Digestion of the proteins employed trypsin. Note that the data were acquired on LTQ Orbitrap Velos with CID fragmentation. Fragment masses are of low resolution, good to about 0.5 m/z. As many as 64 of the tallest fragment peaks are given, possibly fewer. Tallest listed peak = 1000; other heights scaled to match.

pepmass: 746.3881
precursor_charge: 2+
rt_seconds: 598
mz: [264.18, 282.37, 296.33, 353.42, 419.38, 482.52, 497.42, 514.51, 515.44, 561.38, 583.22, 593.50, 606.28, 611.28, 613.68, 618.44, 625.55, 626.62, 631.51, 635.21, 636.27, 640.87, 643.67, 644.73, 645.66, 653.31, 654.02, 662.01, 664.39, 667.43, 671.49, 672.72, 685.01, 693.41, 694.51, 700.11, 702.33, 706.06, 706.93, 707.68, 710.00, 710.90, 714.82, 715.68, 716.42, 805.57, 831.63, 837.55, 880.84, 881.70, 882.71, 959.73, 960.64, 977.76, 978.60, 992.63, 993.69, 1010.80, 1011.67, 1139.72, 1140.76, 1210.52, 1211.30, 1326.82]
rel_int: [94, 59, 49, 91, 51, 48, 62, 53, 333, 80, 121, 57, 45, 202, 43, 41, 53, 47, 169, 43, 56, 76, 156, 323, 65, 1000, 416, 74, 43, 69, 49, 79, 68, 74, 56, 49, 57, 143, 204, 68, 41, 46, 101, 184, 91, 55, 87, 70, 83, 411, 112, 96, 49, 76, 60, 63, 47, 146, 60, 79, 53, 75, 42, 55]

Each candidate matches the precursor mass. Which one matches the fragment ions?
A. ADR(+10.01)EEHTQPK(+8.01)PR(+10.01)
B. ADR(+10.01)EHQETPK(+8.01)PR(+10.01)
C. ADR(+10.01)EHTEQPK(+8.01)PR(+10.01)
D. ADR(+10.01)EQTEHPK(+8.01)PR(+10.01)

A, i.e. ADR(+10.01)EEHTQPK(+8.01)PR(+10.01).

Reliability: very strong, 99%
Identified fragments:
* 264.18 = y2-H2O
* 282.37 = y2
* 353.42 = b3
* 482.52 = b4
* 515.44 = y4
* 593.50 = b5-H2O
* 611.28 = b5
* 625.55 = y5-H2O
* 643.67 = y5
* 644.73 = y10-H2O++
* 653.31 = y10++
* 831.63 = b7-H2O
* 881.70 = y7
* 882.71 = y7 isotope
* 959.73 = b8-H2O
* 977.76 = b8
* 978.60 = b8 isotope
* 992.63 = y8-H2O
* 1010.80 = y8
* 1011.67 = y8 isotope
* 1139.72 = y9
* 1140.76 = y9 isotope